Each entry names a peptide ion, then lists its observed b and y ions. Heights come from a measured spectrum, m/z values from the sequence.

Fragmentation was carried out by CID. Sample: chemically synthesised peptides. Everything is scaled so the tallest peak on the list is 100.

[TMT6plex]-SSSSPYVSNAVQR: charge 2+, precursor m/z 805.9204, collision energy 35
303.178; 3% (y2)
317.202; 14% (b1)
387.217; 1% (y7(2+))
402.246; 4% (y3)
404.234; 13% (b2)
473.283; 15% (y4)
491.266; 26% (b3)
517.275; 1% (y9(2+))
560.791; 19% (y10(2+))
578.298; 51% (b4)
587.326; 10% (y5)
647.823; 2% (y12(2+))
674.358; 33% (y6)
675.351; 10% (b5)
773.426; 100% (y7)
838.414; 33% (b6)
936.490; 10% (y8)
937.483; 46% (b7)
1024.515; 9% (b8)
1033.542; 88% (y9)
1120.575; 35% (y10)
1138.558; 13% (b9)
1207.607; 20% (y11)
1209.595; 18% (b10)
1294.639; 27% (y12)
1308.663; 21% (b11)
1436.722; 23% (b12)

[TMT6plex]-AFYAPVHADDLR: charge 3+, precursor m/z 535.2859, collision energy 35
175.119; 2% (y1)
288.203; 41% (y2)
363.680; 8% (y6(2+))
403.230; 1% (y3)
448.276; 1% (b2)
461.741; 5% (y8(2+))
508.282; 13% (b7(2+))
518.257; 3% (y4)
543.800; 3% (b8(2+))
589.294; 9% (y5)
601.314; 4% (b9(2+))
611.339; 4% (b3)
658.827; 100% (b10(2+))
682.376; 14% (b4)
726.353; 8% (y6)
825.421; 1% (y7)
878.497; 11% (b6)
922.474; 1% (y8)

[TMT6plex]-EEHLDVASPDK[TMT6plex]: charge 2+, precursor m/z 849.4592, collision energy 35
359.213; 18% (b1)
376.276; 100% (y1)
488.255; 38% (b2)
491.303; 5% (y2)
537.306; 3% (y8(2+))
588.355; 74% (y3)
605.835; 3% (y9(2+))
625.314; 51% (b3)
661.825; 5% (b10(2+))
670.356; 8% (y10(2+))
675.387; 54% (y4)
738.398; 36% (b4)
746.425; 59% (y5)
853.425; 28% (b5)
952.494; 49% (b6)
960.520; 51% (y7)
1023.531; 38% (b7)
1073.604; 15% (y8)
1110.563; 21% (b8)
1210.663; 26% (y9)
1322.643; 69% (b10)
1339.706; 8% (y10)

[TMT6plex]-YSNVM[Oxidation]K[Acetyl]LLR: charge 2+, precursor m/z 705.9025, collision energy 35
286.200; 1% (y4(2+))
288.203; 11% (y2)
359.718; 2% (y5(2+))
393.234; 89% (b1)
401.287; 15% (y3)
480.266; 36% (b2)
505.763; 83% (b6(2+))
562.305; 23% (b7(2+))
571.393; 31% (y4)
594.308; 39% (b3)
618.847; 6% (b8(2+))
693.377; 69% (b4)
718.428; 15% (y5)
817.496; 16% (y6)
840.412; 31% (b5)
931.539; 26% (y7)
1010.518; 45% (b6)
1018.571; 100% (y8)
1123.602; 41% (b7)
1236.686; 51% (b8)

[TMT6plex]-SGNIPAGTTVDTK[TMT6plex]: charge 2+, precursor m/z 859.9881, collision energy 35
317.202; 2% (b1)
374.224; 3% (b2)
376.276; 6% (y1)
477.323; 53% (y2)
488.267; 42% (b3)
559.816; 2% (y9(2+))
592.350; 9% (y3)
601.351; 46% (b4)
691.419; 3% (y4)
698.403; 2% (b5)
769.441; 7% (b6)
792.466; 6% (y5)
826.462; 3% (b7)
893.514; 3% (y6)
927.510; 4% (b8)
950.536; 10% (y7)
1021.573; 5% (y8)
1028.557; 3% (b9)
1118.625; 100% (y9)
1127.626; 5% (b10)
1231.710; 5% (y10)
1242.653; 56% (b11)
1343.700; 2% (b12)
1345.752; 2% (y11)
1402.774; 4% (y12)

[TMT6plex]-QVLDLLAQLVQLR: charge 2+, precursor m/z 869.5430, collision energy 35
288.203; 2% (y2)
358.229; 30% (b1)
416.262; 5% (y3)
457.297; 31% (b2)
515.330; 8% (y4)
570.381; 21% (b3)
628.414; 10% (y5)
685.408; 100% (b4)
756.473; 15% (y6)
798.492; 31% (b5)
827.510; 35% (y7)
911.576; 25% (b6)
940.594; 22% (y8)
982.613; 17% (b7)
1053.678; 92% (y9)
1110.672; 17% (b8)
1168.705; 33% (y10)
1223.756; 15% (b9)
1281.789; 40% (y11)
1322.824; 11% (b10)
1380.857; 35% (y12)
1450.883; 6% (b11)
1563.967; 5% (b12)

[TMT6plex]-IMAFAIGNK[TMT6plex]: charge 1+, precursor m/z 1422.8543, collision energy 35
474.295; 30% (b2)
490.319; 12% (y2)
545.332; 60% (b3)
547.340; 74% (y3)
660.424; 44% (y4)
692.400; 65% (b4)
731.461; 39% (y5)
763.437; 100% (b5)
876.521; 70% (b6)
878.530; 29% (y6)
933.543; 16% (b7)
949.567; 18% (y7)
1047.586; 18% (b8)
1080.607; 16% (y8)

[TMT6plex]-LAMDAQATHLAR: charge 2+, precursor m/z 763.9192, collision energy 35
246.156; 2% (y2)
343.254; 17% (b1)
359.240; 6% (y3)
414.291; 18% (b2)
496.299; 7% (y4)
545.332; 12% (b3)
584.803; 13% (b9(2+))
592.796; 1% (y11(2+))
597.347; 7% (y5)
641.345; 11% (b10(2+))
660.359; 100% (b4)
668.384; 13% (y6)
676.863; 22% (b11(2+))
731.396; 23% (b5)
796.442; 9% (y7)
859.455; 12% (b6)
867.480; 98% (y8)
930.492; 9% (b7)
982.506; 19% (y9)
1031.539; 14% (b8)
1113.547; 20% (y10)
1168.598; 8% (b9)
1184.584; 39% (y11)
1281.682; 4% (b10)
1352.719; 11% (b11)

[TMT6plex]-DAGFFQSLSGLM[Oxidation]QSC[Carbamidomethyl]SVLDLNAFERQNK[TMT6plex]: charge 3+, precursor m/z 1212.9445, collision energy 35
387.743; 8% (y4(2+))
620.324; 17% (b4)
674.880; 100% (y9(2+))
732.394; 8% (y10(2+))
881.986; 8% (y13(2+))
895.451; 17% (b6)
962.001; 8% (y14(2+))
982.483; 8% (b7)
1050.589; 8% (y6)
1069.547; 17% (y16(2+))
1095.567; 17% (b8)
1143.064; 8% (y17(2+))
1182.599; 25% (b9)
1235.669; 8% (y8)
1239.621; 17% (b10)
1271.633; 25% (y20(2+))
1348.753; 8% (y9)
1352.705; 17% (b11)
1371.691; 8% (y22(2+))
1435.721; 17% (y23(2+))
1463.780; 8% (y10)
1509.255; 17% (y24(2+))
1510.228; 17% (b25(2+))
1611.300; 8% (y26(2+))
1646.818; 17% (y27(2+))

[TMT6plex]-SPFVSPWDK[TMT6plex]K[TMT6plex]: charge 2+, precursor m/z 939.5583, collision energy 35
317.202; 11% (b1)
376.276; 5% (y1)
561.323; 16% (b3)
566.350; 10% (y5(2+))
609.866; 9% (y6(2+))
659.400; 6% (y7(2+))
660.392; 27% (b4)
732.934; 8% (y8(2+))
733.534; 100% (y2)
747.424; 24% (b5)
751.924; 4% (b9(2+))
781.461; 41% (y9(2+))
844.477; 3% (b6)
848.561; 8% (y3)
1030.556; 3% (b7)
1034.640; 4% (y4)
1131.693; 42% (y5)
1145.583; 57% (b8)
1218.725; 39% (y6)
1317.793; 6% (y7)
1464.861; 2% (y8)
1502.841; 2% (b9)
1561.914; 19% (y9)

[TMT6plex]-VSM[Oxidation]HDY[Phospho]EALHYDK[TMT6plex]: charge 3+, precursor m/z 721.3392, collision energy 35
329.239; 2% (b1)
376.276; 14% (y1)
396.216; 5% (y4(2+))
416.271; 1% (b2)
452.758; 2% (y5(2+))
488.277; 3% (y6(2+))
491.303; 8% (y2)
563.306; 2% (b3)
594.236; 5% (b7(2+))
629.754; 13% (b8(2+))
654.366; 19% (y3)
674.313; 12% (y8(2+))
686.296; 15% (b9(2+))
700.365; 100% (b4)
754.826; 5% (b10(2+))
791.425; 9% (y4)
800.356; 2% (y10(2+))
815.392; 4% (b5)
836.357; 4% (b11(2+))
873.873; 1% (y11(2+))
893.871; 4% (b12(2+))
904.509; 3% (y5)
917.389; 4% (y12(2+))
975.546; 1% (y6)
1187.464; 1% (b7)
1258.501; 1% (b8)
1371.585; 3% (b9)

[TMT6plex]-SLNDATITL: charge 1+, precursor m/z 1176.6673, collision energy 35
430.286; 4% (b2)
544.329; 8% (b3)
659.356; 92% (b4)
730.393; 29% (b5)
831.441; 71% (b6)
944.525; 100% (b7)
1045.573; 52% (b8)

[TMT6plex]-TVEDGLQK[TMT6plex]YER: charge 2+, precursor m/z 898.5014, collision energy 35
331.218; 6% (b1)
430.286; 5% (b2)
467.225; 1% (y3)
559.329; 9% (b3)
561.827; 32% (y7(2+))
619.341; 4% (y8(2+))
665.393; 4% (b8(2+))
674.356; 88% (b4)
731.377; 2% (b5)
733.396; 4% (y10(2+))
746.924; 3% (b9(2+))
811.445; 17% (b10(2+))
824.483; 6% (y4)
844.461; 5% (b6)
952.541; 3% (y5)
972.520; 3% (b7)
1065.625; 2% (y6)
1122.647; 100% (y7)
1237.674; 11% (y8)
1329.778; 1% (b8)
1366.716; 7% (y9)
1465.785; 6% (y10)
1492.841; 1% (b9)
1621.884; 12% (b10)

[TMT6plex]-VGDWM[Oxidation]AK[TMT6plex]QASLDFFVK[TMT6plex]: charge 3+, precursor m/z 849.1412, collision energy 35
376.276; 25% (y1)
475.344; 12% (y2)
501.287; 88% (b3)
622.413; 25% (y3)
695.881; 25% (b8(2+))
731.400; 25% (b9(2+))
769.481; 88% (y4)
774.916; 12% (b10(2+))
831.458; 25% (b11(2+))
884.508; 25% (y5)
888.971; 38% (b12(2+))
962.506; 12% (b13(2+))
1023.068; 100% (y13(2+))
1036.040; 25% (b14(2+))
1084.624; 25% (y7)
1085.574; 38% (b15(2+))
1109.093; 25% (y15(2+))
1155.661; 25% (y8)